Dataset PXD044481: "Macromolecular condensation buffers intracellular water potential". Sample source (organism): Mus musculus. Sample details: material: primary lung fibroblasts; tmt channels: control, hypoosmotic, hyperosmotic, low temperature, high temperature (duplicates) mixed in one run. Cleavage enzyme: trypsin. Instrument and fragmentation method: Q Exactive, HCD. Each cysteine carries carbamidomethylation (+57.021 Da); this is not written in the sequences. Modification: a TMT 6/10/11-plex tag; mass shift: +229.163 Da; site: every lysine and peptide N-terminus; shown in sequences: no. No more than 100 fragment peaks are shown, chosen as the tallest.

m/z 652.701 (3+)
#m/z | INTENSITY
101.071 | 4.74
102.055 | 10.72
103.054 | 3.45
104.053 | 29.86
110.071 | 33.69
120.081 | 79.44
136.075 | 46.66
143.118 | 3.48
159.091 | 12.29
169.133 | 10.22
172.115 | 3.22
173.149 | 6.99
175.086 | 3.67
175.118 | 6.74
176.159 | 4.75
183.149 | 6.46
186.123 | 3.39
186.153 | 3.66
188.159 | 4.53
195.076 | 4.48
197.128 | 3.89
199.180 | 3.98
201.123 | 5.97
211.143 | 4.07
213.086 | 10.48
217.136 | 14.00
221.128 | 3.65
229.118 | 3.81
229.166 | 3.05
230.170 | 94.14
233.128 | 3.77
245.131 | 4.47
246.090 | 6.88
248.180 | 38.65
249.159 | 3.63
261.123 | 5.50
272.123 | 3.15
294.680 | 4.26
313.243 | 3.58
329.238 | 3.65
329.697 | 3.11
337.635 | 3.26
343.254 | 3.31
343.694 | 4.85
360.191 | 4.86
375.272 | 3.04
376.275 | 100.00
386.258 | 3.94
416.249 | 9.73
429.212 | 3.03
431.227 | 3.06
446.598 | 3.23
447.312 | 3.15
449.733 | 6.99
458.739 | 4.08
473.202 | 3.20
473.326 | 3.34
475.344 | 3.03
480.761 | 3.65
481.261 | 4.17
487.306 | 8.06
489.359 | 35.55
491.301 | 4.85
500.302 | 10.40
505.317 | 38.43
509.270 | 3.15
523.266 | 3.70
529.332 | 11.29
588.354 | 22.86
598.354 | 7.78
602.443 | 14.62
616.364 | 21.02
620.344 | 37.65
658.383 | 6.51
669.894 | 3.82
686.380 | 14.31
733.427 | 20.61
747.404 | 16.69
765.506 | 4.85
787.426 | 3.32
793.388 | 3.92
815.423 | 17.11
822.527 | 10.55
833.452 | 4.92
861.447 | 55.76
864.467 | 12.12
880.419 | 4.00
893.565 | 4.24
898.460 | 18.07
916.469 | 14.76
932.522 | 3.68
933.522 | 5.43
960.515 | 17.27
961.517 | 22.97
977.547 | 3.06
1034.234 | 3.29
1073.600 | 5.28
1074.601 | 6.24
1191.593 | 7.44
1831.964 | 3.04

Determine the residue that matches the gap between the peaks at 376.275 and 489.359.
With a residue mass of 113.084, leucine or isoleucine (L/I) matches the gap of 113.084.

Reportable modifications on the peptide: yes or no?
No modification to report.

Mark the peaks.
ion	m/z
y1	376.275
y2	489.359
y3	602.443
y4	765.506
y5	822.527
y6	893.565
b1	329.238
b2	386.258
b4	500.302
b5	686.380
b6	815.423
b7	916.469
b10	1191.593
b7-H2O	898.460
a5	658.383
a6	787.426
immonium E	102.055
immonium F	120.081
immonium Y	136.075
immonium W	159.091
cleaved tag	230.170

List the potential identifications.
VGGGWETFAGYLLK
Match confidence: confident
Competing matches: none close

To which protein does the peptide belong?
Growth arrest-specific protein 2 (Gas2, P11862), residues 253 to 266.

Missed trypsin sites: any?
No, none.